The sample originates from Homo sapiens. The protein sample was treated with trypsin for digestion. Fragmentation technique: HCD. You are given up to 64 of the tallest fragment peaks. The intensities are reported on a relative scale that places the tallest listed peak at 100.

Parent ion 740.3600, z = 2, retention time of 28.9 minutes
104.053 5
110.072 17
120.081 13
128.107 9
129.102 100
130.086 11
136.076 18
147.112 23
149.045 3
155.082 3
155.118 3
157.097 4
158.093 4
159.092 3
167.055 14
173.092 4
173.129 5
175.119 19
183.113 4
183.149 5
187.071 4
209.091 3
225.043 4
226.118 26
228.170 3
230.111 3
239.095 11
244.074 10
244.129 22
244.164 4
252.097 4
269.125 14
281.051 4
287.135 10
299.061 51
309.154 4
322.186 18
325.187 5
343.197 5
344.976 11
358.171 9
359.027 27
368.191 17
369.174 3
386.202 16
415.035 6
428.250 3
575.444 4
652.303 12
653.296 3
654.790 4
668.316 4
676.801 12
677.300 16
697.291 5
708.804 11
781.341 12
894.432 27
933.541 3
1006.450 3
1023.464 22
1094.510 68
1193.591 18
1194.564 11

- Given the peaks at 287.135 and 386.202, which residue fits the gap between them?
  Gap of 99.067 observed, consistent with residue mass 99.068 for valine (V).

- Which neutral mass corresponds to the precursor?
  1478.705 Da, the result of (m/z minus 1.00728) times 2.

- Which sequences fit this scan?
  [+43.0058]-DKVAELENSEFR, 0.99

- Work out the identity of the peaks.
  1094.510 is y9; 894.432 is y7; 1023.464 is y8; 175.119 is y1; 1193.591 is y10; 322.186 is y2; 368.191 is b3-H2O; 386.202 is b3; 269.125 is b2-H2O; 120.081 is imm(F); 652.303 is y5; 781.341 is y6; 287.135 is b2; 158.093 is y1-NH3; 369.174 is b3-NH3; 1006.450 is y8-NH3; 653.296 is b11²⁺; 428.250 is internal KVAE